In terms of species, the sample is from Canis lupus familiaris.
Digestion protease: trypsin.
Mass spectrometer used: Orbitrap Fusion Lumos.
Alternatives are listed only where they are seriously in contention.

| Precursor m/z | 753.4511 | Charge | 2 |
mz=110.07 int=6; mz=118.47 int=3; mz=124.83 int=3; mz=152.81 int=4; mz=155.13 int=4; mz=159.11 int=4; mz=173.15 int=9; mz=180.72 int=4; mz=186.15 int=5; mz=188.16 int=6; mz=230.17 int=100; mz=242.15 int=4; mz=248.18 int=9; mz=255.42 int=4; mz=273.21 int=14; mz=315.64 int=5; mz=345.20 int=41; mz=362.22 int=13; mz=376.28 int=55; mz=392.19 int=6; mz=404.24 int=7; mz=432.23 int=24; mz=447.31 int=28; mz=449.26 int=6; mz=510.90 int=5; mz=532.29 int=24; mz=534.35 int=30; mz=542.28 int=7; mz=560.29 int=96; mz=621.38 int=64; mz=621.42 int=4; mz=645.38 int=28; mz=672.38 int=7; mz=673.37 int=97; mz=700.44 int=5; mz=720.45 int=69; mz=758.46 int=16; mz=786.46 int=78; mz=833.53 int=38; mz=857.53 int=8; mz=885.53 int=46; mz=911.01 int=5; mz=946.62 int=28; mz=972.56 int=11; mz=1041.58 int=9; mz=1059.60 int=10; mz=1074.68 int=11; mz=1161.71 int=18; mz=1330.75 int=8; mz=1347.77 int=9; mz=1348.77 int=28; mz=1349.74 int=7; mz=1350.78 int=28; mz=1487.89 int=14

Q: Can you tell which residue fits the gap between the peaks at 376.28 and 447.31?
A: That is a gap of 71.03, so it matches alanine (A) (residue mass 71.04).

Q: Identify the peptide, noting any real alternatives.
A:
1. [+229.1629]-DSQLIVSSAK[+229.1629]: very strong

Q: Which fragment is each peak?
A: 230.17 [whole tag], 242.15 [int. QL], 345.20 [b(1)], 376.28 [y(1)], 404.24 [a(2)], 432.23 [b(2)], 447.31 [y(2)], 532.29 [a(3)], 534.35 [y(3)], 542.28 [b(3)-18], 560.29 [b(3)], 621.38 [y(4)], 645.38 [a(4)], 673.37 [b(4)], 720.45 [y(5)], 758.46 [a(5)], 786.46 [b(5)], 833.53 [y(6)], 857.53 [a(6)], 885.53 [b(6)], 946.62 [y(7)], 972.56 [b(7)], 1041.58 [b(8)-18], 1059.60 [b(8)], 1074.68 [y(8)], 1161.71 [y(9)]

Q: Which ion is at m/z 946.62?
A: m/z 946.62, ion y(7), the last 7 residues (LIVSSAK), charge 1+.

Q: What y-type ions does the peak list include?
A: y1, y2, y3, y4, y5, y6, y7, y8 and y9.

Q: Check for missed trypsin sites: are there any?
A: No.

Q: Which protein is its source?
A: Wings apart-like protein homolog (A0A8C0YU34), residues 901 to 910 (shared; other genes: 5).